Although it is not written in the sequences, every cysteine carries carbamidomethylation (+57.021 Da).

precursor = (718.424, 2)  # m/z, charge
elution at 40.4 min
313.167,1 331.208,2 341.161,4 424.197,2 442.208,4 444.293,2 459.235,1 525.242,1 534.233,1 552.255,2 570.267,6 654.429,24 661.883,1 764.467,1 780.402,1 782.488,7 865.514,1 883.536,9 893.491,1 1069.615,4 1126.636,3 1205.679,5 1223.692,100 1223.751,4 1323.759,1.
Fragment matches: 331.208: y(3) +VGR, 444.293: y(4) +I, 654.429: y(6) +PI, 782.488: y(7) +Q, 883.536: y(8) +T, 1069.615: y(9) +W, 1126.636: y(10) +G, 1223.692: y(11) +P, 661.883: y(12)++ +V, 1205.679: y(11)-H2O, 341.161: PGW internal, 442.208: PGWT internal, 570.267: PGWTQ internal
Likeliest peptide: LVPGWTQPIIVGR, probability 99%
Chemical formula: C68H110N18O16; Calculated mass: 1434.8347 Da; Share of listed intensity explained: 91%; Bond coverage: 9 of 12; Protein: Isocitrate dehydrogenase [NADP] (CCNA_02607, A0A0H3C9I5); Position in protein: 120-132; Order not shown by the fragments: P8-I9, V11-R13

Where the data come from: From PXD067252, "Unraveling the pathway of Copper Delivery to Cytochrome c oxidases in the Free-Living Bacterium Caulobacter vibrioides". The sample was sourced from Caulobacter vibrioides NA1000. The sample: strain: NA1000; material: whole cells. Proteins were subjected to digestion with trypsin. Measurements were performed with timsTOF Pro as the instrument.